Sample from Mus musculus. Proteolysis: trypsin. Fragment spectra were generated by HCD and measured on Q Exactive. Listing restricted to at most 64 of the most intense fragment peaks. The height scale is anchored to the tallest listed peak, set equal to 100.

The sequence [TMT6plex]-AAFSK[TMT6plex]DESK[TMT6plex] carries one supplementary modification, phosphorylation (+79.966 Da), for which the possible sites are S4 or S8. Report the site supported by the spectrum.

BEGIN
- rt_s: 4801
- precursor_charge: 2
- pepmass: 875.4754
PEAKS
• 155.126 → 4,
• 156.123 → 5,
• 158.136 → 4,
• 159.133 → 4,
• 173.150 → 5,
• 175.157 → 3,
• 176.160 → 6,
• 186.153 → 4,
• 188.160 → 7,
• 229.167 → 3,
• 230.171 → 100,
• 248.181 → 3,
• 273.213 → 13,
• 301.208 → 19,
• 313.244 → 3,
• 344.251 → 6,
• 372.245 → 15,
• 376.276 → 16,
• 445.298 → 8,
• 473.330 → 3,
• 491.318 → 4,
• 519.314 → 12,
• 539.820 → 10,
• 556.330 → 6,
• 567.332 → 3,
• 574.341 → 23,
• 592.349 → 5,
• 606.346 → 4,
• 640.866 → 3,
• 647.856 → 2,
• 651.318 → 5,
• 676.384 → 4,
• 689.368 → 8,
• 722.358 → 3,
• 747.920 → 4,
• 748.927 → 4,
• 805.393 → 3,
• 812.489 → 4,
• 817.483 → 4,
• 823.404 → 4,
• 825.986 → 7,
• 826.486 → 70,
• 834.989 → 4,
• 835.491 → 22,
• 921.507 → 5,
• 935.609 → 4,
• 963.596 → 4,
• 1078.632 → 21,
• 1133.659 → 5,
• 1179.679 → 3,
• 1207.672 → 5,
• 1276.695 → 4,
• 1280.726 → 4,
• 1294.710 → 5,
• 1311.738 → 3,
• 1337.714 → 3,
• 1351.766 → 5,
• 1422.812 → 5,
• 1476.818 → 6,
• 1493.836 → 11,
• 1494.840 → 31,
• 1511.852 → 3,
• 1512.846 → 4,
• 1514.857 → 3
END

Assigned site S8: [TMT6plex]-AAFSK[TMT6plex]DES[Phospho]K[TMT6plex]. With the modification on S8 there is a fit to b6^2 at 539.820, b6 at 1078.632 and b7 at 1207.672; with it on S4 there is not.

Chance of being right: 99%
Annotation: 376.276 y1, 301.208 b1, 372.245 b2, 519.314 b3, 606.346 b4, 963.596 b5, 1078.632 b6, 539.820 b6^2, 1207.672 b7, 445.298 y2-H3PO4, 574.341 y3-H3PO4, 689.368 y4-H3PO4, 1133.659 y6-H3PO4, 567.332 y6-H3PO4^2, 1280.726 y7-H3PO4, 640.866 y7-H3PO4^2, 1351.766 y8-H3PO4, 676.384 y8-H3PO4^2, 1276.695 b8-H3PO4, 273.213 a1, 344.251 a2, 491.318 a3, 935.609 a5, 1179.679 a7, 826.486 parent-H3PO4^2, 230.171 intact tag